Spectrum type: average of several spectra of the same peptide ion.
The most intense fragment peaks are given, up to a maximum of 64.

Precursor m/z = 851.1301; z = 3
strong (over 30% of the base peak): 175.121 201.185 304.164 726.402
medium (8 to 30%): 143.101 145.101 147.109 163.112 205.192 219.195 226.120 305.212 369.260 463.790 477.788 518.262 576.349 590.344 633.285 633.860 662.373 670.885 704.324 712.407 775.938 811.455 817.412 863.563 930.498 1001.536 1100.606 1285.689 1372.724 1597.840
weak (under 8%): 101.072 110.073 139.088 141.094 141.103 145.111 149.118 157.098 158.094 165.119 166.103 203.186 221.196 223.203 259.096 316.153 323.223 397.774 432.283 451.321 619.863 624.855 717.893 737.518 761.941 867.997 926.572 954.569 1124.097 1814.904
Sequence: [iTRAQ8plex]-K[iTRAQ8plex]GC[Carbamidomethyl]PQSGQVAIIADVDER
Reliability: almost certain
Calculated monoisotopic mass: 2550.3685 Da
Bonds covered: 15 of 17
Species: Escherichia coli
Fragment assignments:
304.164,y2
726.402,b8++
175.121,y1
1001.536,y9
518.262,y4
590.344,b5++
817.412,y7
811.455,b10++
775.938,b9++
477.788,b3++
930.498,y8
704.324,y6
369.260,b1++
1100.606,y10
1372.724,y13
305.212,cleaved tag
662.373,b7++
633.285,y5
226.120,internal PQ
1285.689,y12
1597.840,y15
633.860,b6++
737.518,b1
101.072,Q immonium
624.855,b6-H2O++
158.094,y1-NH3
717.893,b8-NH3++
397.774,b2++
867.997,b11++
926.572,a3
1814.904,y17
954.569,b3

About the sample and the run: The biological material was derived from Escherichia coli. Fragmentation: HCD.